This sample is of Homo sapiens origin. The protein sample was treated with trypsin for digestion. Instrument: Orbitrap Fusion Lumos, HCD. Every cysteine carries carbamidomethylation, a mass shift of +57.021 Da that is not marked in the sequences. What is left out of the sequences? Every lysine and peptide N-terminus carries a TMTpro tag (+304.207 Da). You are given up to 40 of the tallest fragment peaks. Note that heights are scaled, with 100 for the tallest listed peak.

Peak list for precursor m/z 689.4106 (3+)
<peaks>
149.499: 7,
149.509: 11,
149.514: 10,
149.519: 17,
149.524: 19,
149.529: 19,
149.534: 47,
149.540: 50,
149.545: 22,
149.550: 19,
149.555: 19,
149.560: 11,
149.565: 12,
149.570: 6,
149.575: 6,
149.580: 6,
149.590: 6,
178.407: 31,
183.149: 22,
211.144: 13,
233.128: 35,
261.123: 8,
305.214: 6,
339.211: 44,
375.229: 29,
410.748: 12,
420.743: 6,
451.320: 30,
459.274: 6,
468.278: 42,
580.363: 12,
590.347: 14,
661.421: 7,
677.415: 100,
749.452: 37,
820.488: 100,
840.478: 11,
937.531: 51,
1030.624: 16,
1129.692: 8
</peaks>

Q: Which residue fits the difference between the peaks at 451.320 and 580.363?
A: A gap of 129.043 fits glutamate (E), residue mass 129.043.

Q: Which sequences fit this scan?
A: YPIAAPLVPYPEK
Match confidence: 0.99

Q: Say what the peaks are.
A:
- internal-PI-CO, 183.149
- internal-PI, 211.144
- internal-PY-CO, 233.128
- internal-PY, 261.123
- intact tag, 305.214
- y3^2+, 339.211
- y4^2+, 420.743
- y1, 451.320
- b1, 468.278
- y2, 580.363
- y3, 677.415
- b4, 749.452
- b5, 820.488
- y4, 840.478
- y5, 937.531
- b7, 1030.624
- b8, 1129.692

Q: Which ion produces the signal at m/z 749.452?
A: m/z 749.452 is assigned as b4, that is, the first 4 residues (YPIA), charge 1+.